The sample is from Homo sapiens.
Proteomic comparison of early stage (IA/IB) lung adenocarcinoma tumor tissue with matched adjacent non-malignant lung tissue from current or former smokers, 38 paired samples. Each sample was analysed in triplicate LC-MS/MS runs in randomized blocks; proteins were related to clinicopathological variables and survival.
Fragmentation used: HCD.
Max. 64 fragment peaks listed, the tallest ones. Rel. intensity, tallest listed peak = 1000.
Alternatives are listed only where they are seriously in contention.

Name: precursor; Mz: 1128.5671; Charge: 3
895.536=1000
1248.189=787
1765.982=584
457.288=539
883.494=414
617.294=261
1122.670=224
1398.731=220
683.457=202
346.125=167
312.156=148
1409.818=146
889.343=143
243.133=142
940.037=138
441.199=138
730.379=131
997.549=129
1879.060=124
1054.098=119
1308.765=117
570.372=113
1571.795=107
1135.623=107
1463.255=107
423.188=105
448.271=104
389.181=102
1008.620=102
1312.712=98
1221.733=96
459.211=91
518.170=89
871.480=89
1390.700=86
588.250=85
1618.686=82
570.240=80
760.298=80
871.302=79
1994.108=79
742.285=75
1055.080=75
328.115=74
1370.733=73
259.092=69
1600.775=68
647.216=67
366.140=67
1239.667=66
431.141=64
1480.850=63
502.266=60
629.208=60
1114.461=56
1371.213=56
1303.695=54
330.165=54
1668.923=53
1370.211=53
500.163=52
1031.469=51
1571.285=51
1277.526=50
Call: ELSEEGDEPQYLDLPSTATSVNIPDLLPGRK
Match confidence: 0.99
Modified residues: none; Error: +0.4 ppm; Matched intensity: 89%; Cleavages seen: 23 of 30; Protein: Fibronectin (FN1, P02751); Residues: 755-785; Observed mass: 3382.679 Da
Labelled peaks:
895.536=1000 y8+
1248.189=787 y23++
1765.982=584 y17+
457.288=539 y4+
883.494=414 y17++
617.294=261 int. PQYLD
1122.670=224 y10+
1398.731=220 y26++
683.457=202 y6+
346.125=167 int. SEE
312.156=148 b3-H2O+
1409.818=146 y13+
889.343=143 b8+
243.133=142 b2+
940.037=138 y18++
441.199=138 b4-H2O+
730.379=131 int. PQYLDL
997.549=129 y19++
1879.060=124 y18+
1054.098=119 y20++
1308.765=117 y12+
570.372=113 y5+
1571.795=107 y29++ M+1
1135.623=107 y21++
1463.255=107 y27++
423.188=105 ?
448.271=104 y8++
389.181=102 int. PQY
1008.620=102 y9+
1312.712=98 y24++
1221.733=96 y11+
459.211=91 b4+
518.170=89 ?
871.480=89 ?
1390.700=86 ?
588.250=85 b5+
1618.686=82 b14+
570.240=80 b5-H2O+
760.298=80 b7+
871.302=79 ?
1994.108=79 y19+
742.285=75 b7-H2O+
1055.080=75 ?
328.115=74 int. SEE-H2O
1370.733=73 ?
259.092=69 int. EE
1600.775=68 ?
647.216=67 ?
366.140=67 ?
1239.667=66 y23-NH3++
431.141=64 int. EEGD
1480.850=63 y14+
502.266=60 int. PQYL
629.208=60 ?
1114.461=56 b10+
1371.213=56 ?
1303.695=54 y24-H2O++
330.165=54 b3+
1668.923=53 y16+
1370.211=53 y25++
500.163=52 ?
1031.469=51 ?
1571.285=51 y29++
1277.526=50 b11+